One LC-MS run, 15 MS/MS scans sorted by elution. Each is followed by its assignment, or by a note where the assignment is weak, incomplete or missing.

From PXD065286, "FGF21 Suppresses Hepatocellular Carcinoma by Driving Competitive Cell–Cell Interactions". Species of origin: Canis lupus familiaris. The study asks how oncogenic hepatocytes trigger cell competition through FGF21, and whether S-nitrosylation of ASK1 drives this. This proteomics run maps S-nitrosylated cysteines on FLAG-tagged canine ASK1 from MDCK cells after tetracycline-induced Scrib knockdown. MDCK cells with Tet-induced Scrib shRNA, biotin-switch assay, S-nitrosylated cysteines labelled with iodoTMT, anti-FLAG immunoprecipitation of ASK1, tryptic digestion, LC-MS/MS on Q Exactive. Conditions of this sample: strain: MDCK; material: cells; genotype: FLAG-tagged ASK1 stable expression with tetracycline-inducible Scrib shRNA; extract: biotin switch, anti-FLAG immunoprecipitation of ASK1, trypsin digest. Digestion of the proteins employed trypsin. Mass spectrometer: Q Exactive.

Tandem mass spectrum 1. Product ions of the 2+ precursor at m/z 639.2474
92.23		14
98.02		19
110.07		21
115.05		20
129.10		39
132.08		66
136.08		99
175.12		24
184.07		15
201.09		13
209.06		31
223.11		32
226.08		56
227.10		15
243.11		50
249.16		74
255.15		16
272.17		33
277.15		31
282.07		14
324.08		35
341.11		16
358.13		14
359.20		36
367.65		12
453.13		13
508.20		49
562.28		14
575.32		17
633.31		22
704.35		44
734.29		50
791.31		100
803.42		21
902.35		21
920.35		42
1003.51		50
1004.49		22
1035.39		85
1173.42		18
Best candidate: NQDEGPEC[+45.9877]SPR
Certainty: 90%
Assignments:
- y1, 175.12
- b2-NH3, 226.08
- internal PE, 227.10
- b2, 243.11
- y2-NH3, 255.15
- y2, 272.17
- b3-NH3, 341.11
- b3, 358.13
- y3, 359.20
- y6(2+), 367.65
- y4, 508.20
- y6, 734.29
- y7, 791.31
- y8-H2O, 902.35
- y8, 920.35
- y9, 1035.39

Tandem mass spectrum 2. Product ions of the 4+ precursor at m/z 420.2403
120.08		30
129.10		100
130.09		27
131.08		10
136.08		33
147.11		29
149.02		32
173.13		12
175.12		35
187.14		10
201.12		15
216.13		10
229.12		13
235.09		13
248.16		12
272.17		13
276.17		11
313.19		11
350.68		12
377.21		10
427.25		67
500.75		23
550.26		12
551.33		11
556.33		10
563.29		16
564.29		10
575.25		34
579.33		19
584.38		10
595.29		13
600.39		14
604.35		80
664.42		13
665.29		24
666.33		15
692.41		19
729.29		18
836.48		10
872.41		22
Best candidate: ASPSKPASVPALRPGSR
Certainty: 60%
Competing matches: none of these, 40%
Assignments:
- a2, 131.08
- y1, 175.12
- internal PSK, 313.19
- y8(2+), 427.25
- y12(2+), 604.35
- y8-NH3, 836.48

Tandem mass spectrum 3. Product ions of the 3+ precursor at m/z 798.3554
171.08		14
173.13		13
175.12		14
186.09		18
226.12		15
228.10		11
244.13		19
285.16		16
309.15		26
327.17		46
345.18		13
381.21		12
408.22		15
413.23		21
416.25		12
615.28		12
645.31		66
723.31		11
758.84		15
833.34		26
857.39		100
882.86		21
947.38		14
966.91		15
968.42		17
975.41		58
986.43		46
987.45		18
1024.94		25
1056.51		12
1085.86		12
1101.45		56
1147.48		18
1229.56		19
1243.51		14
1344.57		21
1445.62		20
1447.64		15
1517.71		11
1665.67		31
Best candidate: VGSTVGQVC[+45.9877]ATDKDEPDTMHTR
Certainty: 90%
Assignments:
- y1, 175.12
- internal GQ, 186.09
- b3-H2O, 226.12
- b3, 244.13
- internal VGQ, 285.16
- b4-H2O, 327.17
- b4, 345.18
- y3, 413.23
- y10(2+), 615.28
- y5, 645.31
- y12(2+), 723.31
- y13(2+), 758.84
- y14(2+), 833.34
- y7, 857.39
- y15(2+), 882.86
- y17-NH3(2+), 966.91
- y8-H2O, 968.42
- y17(2+), 975.41
- y8, 986.43
- y18(2+), 1024.94
- y9, 1101.45
- y21(2+), 1147.48
- y10, 1229.56
- y11, 1344.57
- y12, 1445.62
- y14, 1665.67

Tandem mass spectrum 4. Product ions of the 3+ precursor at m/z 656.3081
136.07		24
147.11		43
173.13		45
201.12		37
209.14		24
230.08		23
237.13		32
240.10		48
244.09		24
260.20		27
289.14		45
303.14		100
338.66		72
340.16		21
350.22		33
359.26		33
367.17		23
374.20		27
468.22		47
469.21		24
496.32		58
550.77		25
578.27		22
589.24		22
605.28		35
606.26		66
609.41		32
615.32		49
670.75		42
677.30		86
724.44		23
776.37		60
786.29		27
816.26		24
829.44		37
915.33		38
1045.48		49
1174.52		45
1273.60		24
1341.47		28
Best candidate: QQTQHAVEGDC[+45.9877]DIHVLK
Certainty: 90%
Assignments:
- y1, 147.11
- internal HV-CO, 209.14
- internal HV, 237.13
- b2-NH3, 240.10
- y2, 260.20
- b5-H2O(2+), 303.14
- b6-H2O(2+), 338.66
- b3-H2O, 340.16
- internal IHV, 350.22
- y3, 359.26
- internal TQH, 367.17
- b4-H2O, 468.22
- y4, 496.32
- b5-H2O, 605.28
- b5-NH3, 606.26
- y5, 609.41
- b12-H2O(2+), 670.75
- b6-NH3, 677.30
- y6, 724.44
- b7-NH3, 776.37
- y9, 1045.48
- y10, 1174.52
- y11, 1273.60
- b12-NH3, 1341.47

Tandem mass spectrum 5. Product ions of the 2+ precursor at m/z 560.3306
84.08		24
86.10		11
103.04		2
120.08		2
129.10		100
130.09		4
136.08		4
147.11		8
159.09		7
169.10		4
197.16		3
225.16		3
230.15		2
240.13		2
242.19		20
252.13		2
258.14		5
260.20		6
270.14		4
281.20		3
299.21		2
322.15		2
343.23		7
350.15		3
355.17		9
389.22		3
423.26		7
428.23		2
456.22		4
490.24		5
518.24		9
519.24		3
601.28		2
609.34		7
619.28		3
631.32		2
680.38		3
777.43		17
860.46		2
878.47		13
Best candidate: LKTPAWYLK
Certainty: 99%
Assignments:
- imm. K-NH3, 84.08
- imm. L/I, 86.10
- y1-H2O, 129.10
- y1-NH3, 130.09
- imm. Y, 136.08
- y1, 147.11
- imm. W, 159.09
- b2-NH3, 225.16
- b2, 242.19
- internal TPA-H2O, 252.13
- y2, 260.20
- internal TPA, 270.14
- b3, 343.23
- internal PAW, 355.17
- y6(2+), 389.22
- y3, 423.26
- internal TPAW, 456.22
- internal PAWY, 518.24
- y4, 609.34
- internal PAWYL, 631.32
- y5, 680.38
- y6, 777.43
- b7, 860.46
- y7, 878.47

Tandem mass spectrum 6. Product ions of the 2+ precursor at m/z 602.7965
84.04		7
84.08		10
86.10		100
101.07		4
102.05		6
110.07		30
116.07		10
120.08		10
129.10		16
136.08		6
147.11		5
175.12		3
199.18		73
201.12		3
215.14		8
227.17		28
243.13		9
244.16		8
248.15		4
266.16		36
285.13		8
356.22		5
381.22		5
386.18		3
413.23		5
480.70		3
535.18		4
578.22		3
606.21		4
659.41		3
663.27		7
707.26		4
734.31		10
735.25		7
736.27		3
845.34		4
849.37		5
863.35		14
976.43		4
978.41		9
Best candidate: LLEAC[+45.9877]TFHKP
Certainty: 90%
Assignments:
- imm. E-H2O, 84.04
- imm. K-NH3, 84.08
- imm. L/I, 86.10
- imm. E, 102.05
- imm. H, 110.07
- y1, 116.07
- imm. F, 120.08
- a2, 199.18
- internal LE-CO, 215.14
- b2, 227.17
- internal LE, 243.13
- y2, 244.16
- internal HK, 266.16
- internal FH, 285.13
- b3, 356.22
- y3, 381.22
- internal TFH, 386.18
- internal FHK, 413.23
- y8-H2O(2+), 480.70
- internal C[+45.9877]TFH, 535.18
- y7, 849.37
- y8, 978.41

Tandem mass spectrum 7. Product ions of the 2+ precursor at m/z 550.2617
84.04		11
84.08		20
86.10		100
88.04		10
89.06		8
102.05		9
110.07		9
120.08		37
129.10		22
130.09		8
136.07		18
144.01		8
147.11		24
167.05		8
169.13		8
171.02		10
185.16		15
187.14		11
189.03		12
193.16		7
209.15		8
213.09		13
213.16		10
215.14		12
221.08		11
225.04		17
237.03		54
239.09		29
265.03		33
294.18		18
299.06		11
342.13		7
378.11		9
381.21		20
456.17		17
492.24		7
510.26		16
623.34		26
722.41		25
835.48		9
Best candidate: DC[+45.9877]LVLESFK
Certainty: 90%
Assignments:
- imm. E-H2O, 84.04
- imm. K-NH3, 84.08
- imm. L/I, 86.10
- a1, 88.04
- imm. E, 102.05
- imm. F, 120.08
- y1-H2O, 129.10
- y1-NH3, 130.09
- y1, 147.11
- internal LV-CO, 185.16
- internal LV, 213.16
- a2, 237.03
- b2, 265.03
- y2, 294.18
- b3, 378.11
- y3, 381.21
- y4-H2O, 492.24
- y4, 510.26
- y5, 623.34
- y6, 722.41
- y7, 835.48

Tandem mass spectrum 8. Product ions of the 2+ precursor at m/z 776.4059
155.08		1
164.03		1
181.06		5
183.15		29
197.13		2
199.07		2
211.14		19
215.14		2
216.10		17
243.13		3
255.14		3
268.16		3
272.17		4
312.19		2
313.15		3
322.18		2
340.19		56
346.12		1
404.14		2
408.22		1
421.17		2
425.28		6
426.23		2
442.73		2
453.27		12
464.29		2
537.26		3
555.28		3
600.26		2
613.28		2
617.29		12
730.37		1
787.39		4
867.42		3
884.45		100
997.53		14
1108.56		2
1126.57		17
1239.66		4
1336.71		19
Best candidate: SQPIEIPGLPVC[+45.9877]PR
Certainty: 90%
Assignments:
- internal PG, 155.08
- internal PI-CO, 183.15
- internal PV, 197.13
- b2-NH3, 199.07
- internal PI, 211.14
- internal IE-CO, 215.14
- b2, 216.10
- internal IE, 243.13
- y2-NH3, 255.14
- internal IPG, 268.16
- y2, 272.17
- b3, 313.15
- internal PIE-H2O, 322.18
- internal PIE, 340.19
- internal PVC[+45.9877], 346.12
- y3-NH3, 404.14
- b4-H2O, 408.22
- y3, 421.17
- y8(2+), 442.73
- internal PIEI, 453.27
- internal PGLPV, 464.29
- b5-H2O, 537.26
- b5, 555.28
- y5-NH3, 600.26
- internal PGLPVC[+45.9877], 613.28
- y5, 617.29
- y6, 730.37
- y7, 787.39
- y8-NH3, 867.42
- y8, 884.45
- y9, 997.53
- y10-H2O, 1108.56
- y10, 1126.57
- y11, 1239.66
- y12, 1336.71

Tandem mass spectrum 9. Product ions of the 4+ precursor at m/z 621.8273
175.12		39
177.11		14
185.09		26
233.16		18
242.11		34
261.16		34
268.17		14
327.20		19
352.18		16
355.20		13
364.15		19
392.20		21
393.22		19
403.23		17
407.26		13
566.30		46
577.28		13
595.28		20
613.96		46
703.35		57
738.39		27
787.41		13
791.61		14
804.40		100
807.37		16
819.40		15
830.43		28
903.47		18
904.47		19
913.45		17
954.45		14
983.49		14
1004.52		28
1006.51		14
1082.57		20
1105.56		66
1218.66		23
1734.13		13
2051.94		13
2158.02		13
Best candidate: SPGLFSVHPSTGVITTVTHYLDR
Certainty: 99%
Assignments:
- y1, 175.12
- b2, 185.09
- internal LF-CO, 233.16
- b3, 242.11
- internal LF, 261.16
- internal PGL, 268.17
- a4, 327.20
- y5(2+), 352.18
- b4, 355.20
- y3, 403.23
- y4, 566.30
- y5, 703.35
- y13(2+), 738.39
- y6, 804.40
- y15(2+), 830.43
- y7, 903.47
- b9-H2O, 904.47
- y8, 1004.52
- y9, 1105.56
- y10, 1218.66

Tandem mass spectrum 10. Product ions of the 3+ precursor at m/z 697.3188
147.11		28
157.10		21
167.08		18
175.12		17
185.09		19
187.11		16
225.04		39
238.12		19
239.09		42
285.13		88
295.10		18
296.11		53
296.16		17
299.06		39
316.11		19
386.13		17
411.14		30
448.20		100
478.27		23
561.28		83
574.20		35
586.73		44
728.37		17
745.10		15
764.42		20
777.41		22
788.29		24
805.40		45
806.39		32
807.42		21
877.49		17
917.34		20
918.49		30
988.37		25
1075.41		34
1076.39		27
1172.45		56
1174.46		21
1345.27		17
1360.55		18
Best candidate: FHYLPFLPSAEDVYDC[+45.9877]K
Certainty: 90%
Assignments:
- y1, 147.11
- internal PS-CO, 157.10
- internal PS-H2O, 167.08
- internal PS, 185.09
- b2, 285.13
- y2, 296.11
- internal AED, 316.11
- y6-NH3(2+), 386.13
- y3, 411.14
- b3, 448.20
- b4, 561.28
- y4, 574.20
- y10(2+), 586.73
- a6, 777.41
- y6, 788.29
- b6, 805.40
- y7, 917.34
- b7, 918.49
- y8, 988.37
- y9, 1075.41
- y10, 1172.45

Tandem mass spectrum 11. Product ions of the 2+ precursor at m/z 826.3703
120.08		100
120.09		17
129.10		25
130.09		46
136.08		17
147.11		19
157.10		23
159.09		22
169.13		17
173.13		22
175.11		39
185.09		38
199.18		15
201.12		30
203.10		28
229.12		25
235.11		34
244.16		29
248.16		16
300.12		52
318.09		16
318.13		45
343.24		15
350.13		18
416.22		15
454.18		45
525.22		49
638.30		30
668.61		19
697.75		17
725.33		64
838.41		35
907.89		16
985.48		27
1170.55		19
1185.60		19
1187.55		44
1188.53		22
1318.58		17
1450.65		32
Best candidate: TTDFSDFLSIAGC[+45.9877]TK
Certainty: 90%
Assignments:
- imm. F, 120.08
- y1-H2O, 129.10
- y1-NH3, 130.09
- y1, 147.11
- internal LS-CO, 173.13
- a2, 175.11
- b2-H2O, 185.09
- internal LS, 201.12
- b2, 203.10
- internal FS, 235.11
- y2, 248.16
- b3-H2O, 300.12
- b3, 318.13
- internal DFS, 350.13
- y4, 454.18
- y5, 525.22
- y6, 638.30
- y7, 725.33
- y8, 838.41
- y9, 985.48
- y11, 1187.55

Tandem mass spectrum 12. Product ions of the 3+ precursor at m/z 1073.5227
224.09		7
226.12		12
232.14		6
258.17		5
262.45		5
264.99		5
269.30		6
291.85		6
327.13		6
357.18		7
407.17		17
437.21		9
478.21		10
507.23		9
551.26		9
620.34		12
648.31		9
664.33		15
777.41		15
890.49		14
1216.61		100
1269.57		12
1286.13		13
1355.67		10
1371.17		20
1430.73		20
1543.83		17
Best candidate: GYWAGLDASAQTTSHELTIPNDLIGC[+45.9877]IIGR
Certainty: 90%
Assignments:
- y2, 232.14
- internal PND, 327.13
- internal AGLD, 357.18
- b3, 407.17
- b4, 478.21
- b6, 648.31
- y6, 664.33
- y7, 777.41
- y8, 890.49
- y11, 1216.61
- y24(2+), 1286.13
- y26(2+), 1371.17
- y13, 1430.73
- y14, 1543.83

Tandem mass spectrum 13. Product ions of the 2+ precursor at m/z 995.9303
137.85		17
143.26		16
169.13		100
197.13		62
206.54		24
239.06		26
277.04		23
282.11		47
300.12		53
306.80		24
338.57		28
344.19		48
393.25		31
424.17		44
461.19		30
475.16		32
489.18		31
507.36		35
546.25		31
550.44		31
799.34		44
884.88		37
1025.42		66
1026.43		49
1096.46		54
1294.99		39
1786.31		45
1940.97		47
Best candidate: DSPVFWYAPEC[+45.9877]LIQC[+45.9877]K
Certainty: 90%
Assignments:
- b3-H2O, 282.11
- b3, 300.12
- internal PVF, 344.19
- y3, 424.17
- internal PEC[+45.9877]L, 489.18
- b5, 546.25
- y6, 799.34
- y8, 1025.42
- y9, 1096.46

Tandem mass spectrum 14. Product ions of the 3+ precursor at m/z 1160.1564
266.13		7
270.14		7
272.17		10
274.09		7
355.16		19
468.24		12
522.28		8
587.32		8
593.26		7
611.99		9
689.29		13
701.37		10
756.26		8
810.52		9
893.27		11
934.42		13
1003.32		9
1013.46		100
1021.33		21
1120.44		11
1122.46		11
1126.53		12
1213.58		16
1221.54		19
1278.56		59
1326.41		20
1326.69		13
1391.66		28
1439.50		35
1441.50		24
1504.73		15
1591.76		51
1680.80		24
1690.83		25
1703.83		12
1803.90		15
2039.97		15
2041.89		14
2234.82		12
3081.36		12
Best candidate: HQC[+45.9877]TC[+45.9877]IDGAVGC[+45.9877]IPLC[+45.9877]PQELSLPNLGC[+45.9877]PNPR
Certainty: 90%
Assignments:
- b2, 266.13
- y2, 272.17
- internal PQE, 355.16
- internal PQEL, 468.24
- y6, 689.29
- b7, 893.27
- b9-H2O, 1003.32
- y9, 1013.46
- b9, 1021.33
- y10, 1126.53
- y11, 1213.58
- b12, 1326.41
- y12, 1326.69
- b13, 1439.50
- y15, 1680.80
- y18, 2039.97

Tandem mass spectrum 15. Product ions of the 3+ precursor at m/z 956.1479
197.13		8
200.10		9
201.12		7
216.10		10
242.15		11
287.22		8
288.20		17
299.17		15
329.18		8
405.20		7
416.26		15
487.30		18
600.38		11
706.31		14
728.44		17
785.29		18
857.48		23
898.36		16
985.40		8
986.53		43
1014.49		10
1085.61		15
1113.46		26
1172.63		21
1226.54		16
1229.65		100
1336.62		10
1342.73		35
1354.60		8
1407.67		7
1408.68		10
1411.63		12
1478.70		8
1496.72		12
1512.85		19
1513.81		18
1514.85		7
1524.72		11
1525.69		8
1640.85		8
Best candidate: GRYC[+45.9877]MQLSQIQGLIGSVEEQLAQLR
Certainty: 90%
Assignments:
- internal AQ, 200.10
- internal LS, 201.12
- internal SQ, 216.10
- internal QL, 242.15
- y2, 288.20
- internal IQG, 299.17
- internal QLS, 329.18
- y3, 416.26
- y4, 487.30
- y5, 600.38
- b12(2+), 706.31
- y6, 728.44
- b6, 785.29
- y7, 857.48
- b7, 898.36
- b8, 985.40
- y8, 986.53
- y9, 1085.61
- b9, 1113.46
- y10, 1172.63
- b10, 1226.54
- y11, 1229.65
- b11-H2O, 1336.62
- y12, 1342.73
- b11, 1354.60
- b12, 1411.63
- y14, 1512.85
- b13, 1524.72